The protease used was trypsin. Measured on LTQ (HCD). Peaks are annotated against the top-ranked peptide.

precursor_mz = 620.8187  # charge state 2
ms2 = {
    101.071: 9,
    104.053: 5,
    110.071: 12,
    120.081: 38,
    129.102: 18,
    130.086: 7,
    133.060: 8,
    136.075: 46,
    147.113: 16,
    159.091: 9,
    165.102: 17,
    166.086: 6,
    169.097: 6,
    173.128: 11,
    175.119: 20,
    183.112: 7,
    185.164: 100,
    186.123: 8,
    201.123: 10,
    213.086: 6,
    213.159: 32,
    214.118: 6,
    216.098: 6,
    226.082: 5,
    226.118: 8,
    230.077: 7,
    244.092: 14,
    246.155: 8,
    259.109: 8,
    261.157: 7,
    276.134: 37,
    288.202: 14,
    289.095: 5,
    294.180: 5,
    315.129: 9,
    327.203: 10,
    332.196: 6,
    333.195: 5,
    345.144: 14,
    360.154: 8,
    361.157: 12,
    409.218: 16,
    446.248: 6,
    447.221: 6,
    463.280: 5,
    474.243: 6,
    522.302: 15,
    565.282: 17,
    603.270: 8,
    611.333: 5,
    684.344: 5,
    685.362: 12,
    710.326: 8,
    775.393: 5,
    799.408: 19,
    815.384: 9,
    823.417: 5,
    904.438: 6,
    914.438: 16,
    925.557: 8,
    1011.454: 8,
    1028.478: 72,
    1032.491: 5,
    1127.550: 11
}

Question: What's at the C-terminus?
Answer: R (arginine).

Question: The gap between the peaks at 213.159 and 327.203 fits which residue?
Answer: The gap is 114.044, which matches asparagine (N), residue mass 114.043.

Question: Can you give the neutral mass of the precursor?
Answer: 1239.623 Da. Working: subtract the proton mass 1.00728 from the m/z, then multiply by 2.

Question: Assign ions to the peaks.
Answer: y1+ +R at 175.119 | y2+ +A at 246.155 | y3+ +Y at 409.218 | y4+ +L at 522.302 | y5+ +Y at 685.362 | y6+ +N at 799.408 | y7+ +D at 914.438 | y8+ +N at 1028.478 | y9+ +V at 1127.550 | b2+ +IV at 213.159 | b3+ +N at 327.203 | y8-NH3+ at 1011.454 | b7-NH3+ at 815.384 | a2+ at 185.164 | int VN-CO at 186.123 | int VN at 214.118 | int ND at 230.077 | immonium Y at 136.075

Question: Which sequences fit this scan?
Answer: {"IVNDNYLYAR": "99%"}

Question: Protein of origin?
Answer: Nucleolar protein 56 (AT9943_LOCUS4049, A0A7G2E185), residues 1294 to 1303; the same sequence is also encoded elsewhere (other genes: 1).

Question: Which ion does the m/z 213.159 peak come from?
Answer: The signal at m/z 213.159 is annotated b2+: the first 2 residues (IV), charge 1+.

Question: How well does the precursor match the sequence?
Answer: Since the calculated m/z is 620.8197, the error works out to -1.6 ppm.

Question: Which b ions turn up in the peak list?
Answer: b2 and b3.